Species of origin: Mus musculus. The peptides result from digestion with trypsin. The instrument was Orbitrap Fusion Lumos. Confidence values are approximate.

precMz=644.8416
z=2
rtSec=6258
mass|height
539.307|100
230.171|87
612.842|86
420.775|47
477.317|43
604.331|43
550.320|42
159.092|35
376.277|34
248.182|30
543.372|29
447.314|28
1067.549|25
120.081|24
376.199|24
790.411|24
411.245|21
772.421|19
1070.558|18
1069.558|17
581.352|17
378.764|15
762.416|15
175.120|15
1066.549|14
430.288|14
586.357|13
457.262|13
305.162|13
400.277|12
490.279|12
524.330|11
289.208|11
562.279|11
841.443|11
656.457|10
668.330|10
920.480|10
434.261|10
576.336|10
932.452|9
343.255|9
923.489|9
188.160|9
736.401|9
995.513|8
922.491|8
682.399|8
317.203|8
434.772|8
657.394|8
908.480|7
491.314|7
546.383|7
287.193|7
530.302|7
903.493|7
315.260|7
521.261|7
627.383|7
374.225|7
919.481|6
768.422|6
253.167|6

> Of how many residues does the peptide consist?
Number of residues: 8.

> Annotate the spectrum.
768.42 is y5; 317.20 is b1; 374.23 is b2; 521.26 is b3; 668.33 is b4; 305.16 is y2-NH3; 604.33 is y4-NH3; 376.20 is y5-NH3++; 908.48 is y7-CH4SO; 457.26 is b3-CH4SO; 790.41 is b5-CH4SO; 903.49 is b6-CH4SO; 289.21 is a1; 612.84 is p-CH4SO++; 120.08 is Imm-F; 159.09 is Imm-W; 230.17 is tag ion

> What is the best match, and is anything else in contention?
  [+229.1629]-SGM[+15.9949]FWLRF, 98%

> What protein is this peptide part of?
Cytochrome b-c1 complex subunit 1, mitochondrial (Uqcrc1, Q9CZ13), residues 473 to 480.

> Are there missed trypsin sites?
No cut occurred after R7, so the count is 1.

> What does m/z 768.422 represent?
Assignment for m/z 768.422: y5, i.e. the last 5 residues (FWLRF), charge 1+.